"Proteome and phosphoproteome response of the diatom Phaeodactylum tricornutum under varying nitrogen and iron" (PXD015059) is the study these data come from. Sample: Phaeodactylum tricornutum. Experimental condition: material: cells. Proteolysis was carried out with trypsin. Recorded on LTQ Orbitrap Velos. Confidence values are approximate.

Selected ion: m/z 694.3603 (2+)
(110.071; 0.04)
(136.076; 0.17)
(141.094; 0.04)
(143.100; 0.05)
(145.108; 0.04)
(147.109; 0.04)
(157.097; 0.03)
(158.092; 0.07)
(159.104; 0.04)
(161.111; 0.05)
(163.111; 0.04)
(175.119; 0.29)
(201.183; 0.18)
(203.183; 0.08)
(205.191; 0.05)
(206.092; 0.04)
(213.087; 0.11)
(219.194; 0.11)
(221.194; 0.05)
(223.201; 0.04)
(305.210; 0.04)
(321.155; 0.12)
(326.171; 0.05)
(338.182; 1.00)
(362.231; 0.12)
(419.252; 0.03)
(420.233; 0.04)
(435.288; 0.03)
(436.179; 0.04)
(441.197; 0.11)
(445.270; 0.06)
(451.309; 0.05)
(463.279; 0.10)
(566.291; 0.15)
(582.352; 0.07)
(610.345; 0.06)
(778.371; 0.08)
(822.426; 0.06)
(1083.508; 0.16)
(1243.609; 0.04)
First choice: [+304.2054]-GTFPDLDYR
Reliability: 0.99
Mods: an iTRAQ 8-plex tag on the N-terminus
Formula: C56[13C]7H94N15[15N]O19
Matched intensity: 69%
Bonds covered: 6 of 8
Protein's organism: Phaeodactylum tricornutum
Neutral mass: 1386.706 Da
Residues whose order the peaks leave open: P4-D5, L6-D7
Assignments: imm Y 136.08, y1-17 158.09, y1 175.12, PD internal 213.09, whole tag 305.21, y2-17 321.16, PDL internal 326.17, y2 338.18, b1 362.23, a2 435.29, y3-17 436.18, PDLD internal 441.20, b2-18 445.27, b2 463.28, y4 566.29, a3 582.35, b3 610.35, y6 778.37, b5 822.43